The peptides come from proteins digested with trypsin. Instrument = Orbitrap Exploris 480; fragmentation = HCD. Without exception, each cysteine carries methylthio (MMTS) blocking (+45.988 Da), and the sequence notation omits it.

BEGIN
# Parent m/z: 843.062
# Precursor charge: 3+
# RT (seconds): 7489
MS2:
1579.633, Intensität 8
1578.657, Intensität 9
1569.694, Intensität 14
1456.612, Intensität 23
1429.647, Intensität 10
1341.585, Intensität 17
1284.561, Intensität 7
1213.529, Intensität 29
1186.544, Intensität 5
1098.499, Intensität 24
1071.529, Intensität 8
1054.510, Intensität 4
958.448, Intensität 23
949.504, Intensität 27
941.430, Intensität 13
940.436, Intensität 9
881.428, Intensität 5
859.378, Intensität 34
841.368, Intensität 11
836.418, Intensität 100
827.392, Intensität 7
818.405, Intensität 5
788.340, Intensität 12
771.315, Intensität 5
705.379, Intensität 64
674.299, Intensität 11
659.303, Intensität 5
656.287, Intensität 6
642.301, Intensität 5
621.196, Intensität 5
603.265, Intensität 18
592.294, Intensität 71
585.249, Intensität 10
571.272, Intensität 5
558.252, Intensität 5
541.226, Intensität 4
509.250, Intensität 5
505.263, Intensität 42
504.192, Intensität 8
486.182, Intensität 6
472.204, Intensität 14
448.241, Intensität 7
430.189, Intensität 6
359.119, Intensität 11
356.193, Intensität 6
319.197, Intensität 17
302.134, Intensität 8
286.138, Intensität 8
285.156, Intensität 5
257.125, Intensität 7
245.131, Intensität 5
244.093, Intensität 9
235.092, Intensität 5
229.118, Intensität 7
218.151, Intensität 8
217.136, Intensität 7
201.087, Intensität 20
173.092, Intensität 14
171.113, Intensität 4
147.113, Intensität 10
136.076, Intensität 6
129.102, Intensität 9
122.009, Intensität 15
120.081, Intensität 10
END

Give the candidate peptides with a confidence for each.
AETSDVANAVLDGADCIMLSGETAK (90%)

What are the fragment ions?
{"129.102": "y1-H2O+", "147.113": "y1+", "171.113": "internal VA", "173.092": "a2+", "201.087": "b2+", "217.136": "internal IM-CO", "218.151": "y2+", "229.118": "internal LD", "244.093": "internal DGA", "245.131": "internal IM", "257.125": "internal ANA", "285.156": "internal VAN", "286.138": "internal DVA", "302.134": "b3+", "319.197": "y3+", "356.193": "internal VANA", "359.119": "internal DGAD", "448.241": "y4+", "486.182": "b5-H2O+", "504.192": "b5+", "505.263": "y5+", "585.249": "b6-H2O+", "592.294": "y6+", "603.265": "b6+", "656.287": "b7-H2O+", "674.299": "b7+", "705.379": "y7+", "771.315": "b8-NH3+", "788.340": "b8+", "818.405": "y8-H2O+", "836.418": "y8+", "841.368": "b9-H2O+", "859.378": "b9+", "940.436": "b10-H2O+", "941.430": "b10-NH3+", "949.504": "y9+", "958.448": "b10+", "1054.510": "b11-NH3+", "1071.529": "b11+", "1098.499": "y10+", "1213.529": "y11+", "1284.561": "y12+", "1341.585": "y13+", "1429.647": "b15+", "1456.612": "y14+", "1569.694": "y15+"}

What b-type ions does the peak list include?
b2, b3, b5, b6, b7, b8, b9, b10, b11 and b15.

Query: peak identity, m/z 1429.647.
The annotation at m/z 1429.647 is b15+, which stands for the first 15 residues (AETSDVANAVLDGAD), charge 1+.

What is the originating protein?
Pyruvate kinase PKLR (Pklr, P12928), residues 386 to 410.